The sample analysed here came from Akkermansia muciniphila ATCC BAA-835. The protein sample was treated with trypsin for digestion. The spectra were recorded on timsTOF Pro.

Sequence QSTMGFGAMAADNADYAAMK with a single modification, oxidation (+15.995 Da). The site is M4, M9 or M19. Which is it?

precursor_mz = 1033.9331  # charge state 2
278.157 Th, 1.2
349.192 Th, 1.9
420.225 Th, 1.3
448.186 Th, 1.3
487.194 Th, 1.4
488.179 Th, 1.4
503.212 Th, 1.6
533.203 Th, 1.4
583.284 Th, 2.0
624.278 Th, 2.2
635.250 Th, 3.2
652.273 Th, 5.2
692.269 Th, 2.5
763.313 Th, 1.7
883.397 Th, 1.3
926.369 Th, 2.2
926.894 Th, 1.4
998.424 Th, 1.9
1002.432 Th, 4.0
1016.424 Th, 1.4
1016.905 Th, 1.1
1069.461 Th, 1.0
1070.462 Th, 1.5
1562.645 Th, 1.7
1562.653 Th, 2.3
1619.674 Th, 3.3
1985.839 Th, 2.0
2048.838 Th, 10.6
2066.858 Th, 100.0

The residue carrying it is M9: QSTMGFGAM(ox)AADNADYAAMK. The ion evidence from b(6) at 652.273, y(15) at 1562.653 and y(16) at 1619.674 matches a modified M9 and not a modification on M4. Localization to M9 is in line with y(3) at 349.192, y(5) at 583.284 and b(10) at 998.424; localization to M19 is not.

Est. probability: 0.99
What each peak is:
278.157 y(2)
349.192 y(3)
420.225 y(4)
448.186 b(4)
487.194 b(5)-H2O
488.179 b(5)-NH3
583.284 y(5)
624.278 a(6)
635.250 b(6)-NH3
652.273 b(6)
692.269 b(7)-NH3
763.313 b(8)-NH3
883.397 y(8)
998.424 b(10)
1069.461 b(11)
1562.653 y(15)
1619.674 y(16)
2066.858 parent